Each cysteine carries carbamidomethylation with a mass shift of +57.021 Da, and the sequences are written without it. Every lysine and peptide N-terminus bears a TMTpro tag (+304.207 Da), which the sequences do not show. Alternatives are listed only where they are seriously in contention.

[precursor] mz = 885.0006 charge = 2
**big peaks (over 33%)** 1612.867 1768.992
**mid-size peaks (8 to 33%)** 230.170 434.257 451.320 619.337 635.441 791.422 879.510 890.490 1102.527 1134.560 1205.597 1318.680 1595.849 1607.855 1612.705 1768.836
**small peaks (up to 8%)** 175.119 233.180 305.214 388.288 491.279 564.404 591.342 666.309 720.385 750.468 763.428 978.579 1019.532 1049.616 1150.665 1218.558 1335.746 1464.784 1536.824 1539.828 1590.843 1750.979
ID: EGQTAVEDALK, probability 0.99
Modifications: only the fixed ones
Formula: C64[13C]14H131N15[15N]4O26
Monoisotopic mass: 1767.9864 Da
Precursor error: +0.2 ppm
Backbone bonds with an ion: 10 of 10
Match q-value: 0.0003
Source protein: von Willebrand factor A domain-containing protein 8 (VWA8, A0A9F2NQF7)
Position in protein: 254-264
Residues the ladder does not order: none
Peak labels: 1768.992 is p; 451.320 is y1; 1134.560 is b8; 635.441 is y3; 434.257 is b1; 890.490 is b6; 791.422 is b5; 1205.597 is b9; 879.510 is y5; 619.337 is b3; 1318.680 is b10; 720.385 is b4; 564.404 is y2; 1019.532 is b7; 305.214 is tag ion; 978.579 is y6; 750.468 is y4; 1335.746 is y10; 1049.616 is y7; 1150.665 is y8; 491.279 is b2; 591.342 is a3; 763.428 is a5

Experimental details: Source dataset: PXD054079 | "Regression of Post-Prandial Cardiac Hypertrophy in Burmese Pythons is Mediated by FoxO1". Sample species: Python bivittatus. Experimental condition: material: heart ventricle tissue; mixed: pooled feeding timepoints (TMT multiplex). Peptides were produced with trypsin as the protease. Data acquired on Q Exactive HF-X. Charge deconvolution was applied to those fragments whose charge was readable.